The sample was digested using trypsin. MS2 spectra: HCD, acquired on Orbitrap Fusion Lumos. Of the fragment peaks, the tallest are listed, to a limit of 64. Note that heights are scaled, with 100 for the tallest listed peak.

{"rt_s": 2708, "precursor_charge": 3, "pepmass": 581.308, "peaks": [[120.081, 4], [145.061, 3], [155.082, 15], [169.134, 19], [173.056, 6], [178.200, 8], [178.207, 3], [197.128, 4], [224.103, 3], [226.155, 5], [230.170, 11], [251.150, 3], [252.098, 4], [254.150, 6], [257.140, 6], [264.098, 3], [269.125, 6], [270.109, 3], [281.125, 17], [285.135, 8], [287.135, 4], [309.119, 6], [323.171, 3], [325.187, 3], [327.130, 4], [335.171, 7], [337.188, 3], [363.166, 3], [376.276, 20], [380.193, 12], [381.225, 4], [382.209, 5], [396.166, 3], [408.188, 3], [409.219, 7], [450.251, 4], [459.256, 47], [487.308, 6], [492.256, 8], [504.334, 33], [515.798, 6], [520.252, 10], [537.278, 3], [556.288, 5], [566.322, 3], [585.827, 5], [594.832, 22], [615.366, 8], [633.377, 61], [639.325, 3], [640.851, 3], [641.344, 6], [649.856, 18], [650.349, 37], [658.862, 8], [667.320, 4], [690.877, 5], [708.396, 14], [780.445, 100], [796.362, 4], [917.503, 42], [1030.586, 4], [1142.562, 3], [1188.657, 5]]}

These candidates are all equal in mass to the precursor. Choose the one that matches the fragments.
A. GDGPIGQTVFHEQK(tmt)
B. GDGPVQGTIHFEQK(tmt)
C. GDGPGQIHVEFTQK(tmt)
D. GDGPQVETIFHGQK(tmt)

Choice B (GDGPVQGTIHFEQK(tmt)). Matched ions (b and y): 8 for A, 15 for B, 5 for C and 7 for D.

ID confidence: 98%
Identified fragments: 376.276 -> y1; 504.334 -> y2; 633.377 -> y3; 780.445 -> y4; 917.503 -> y5; 459.256 -> y5++; 1030.586 -> y6; 515.798 -> y6++; 566.322 -> y7++; 1188.657 -> y8; 594.832 -> y8++; 658.862 -> y9++; 708.396 -> y10++; 173.056 -> b2; 327.130 -> b4; 487.308 -> y2-NH3; 615.366 -> y3-H2O; 382.209 -> y4-NH3++; 450.251 -> y5-H2O++; 585.827 -> y8-H2O++; 649.856 -> y9-H2O++; 650.349 -> y9-NH3++; 309.119 -> b4-H2O; 408.188 -> b5-H2O; 145.061 -> a2; 155.082 -> int GP; 169.134 -> int PV-CO; 197.128 -> int PV; 251.150 -> int IH; 254.150 -> int GPV; 257.140 -> int HF-CO; 269.125 -> int QGT-H2O; 270.109 -> int DGP; 285.135 -> int HF; 287.135 -> int QGT; 325.187 -> int PVQ; 409.219 -> int GTIH; 120.081 -> imm. F; 230.170 -> cleaved tag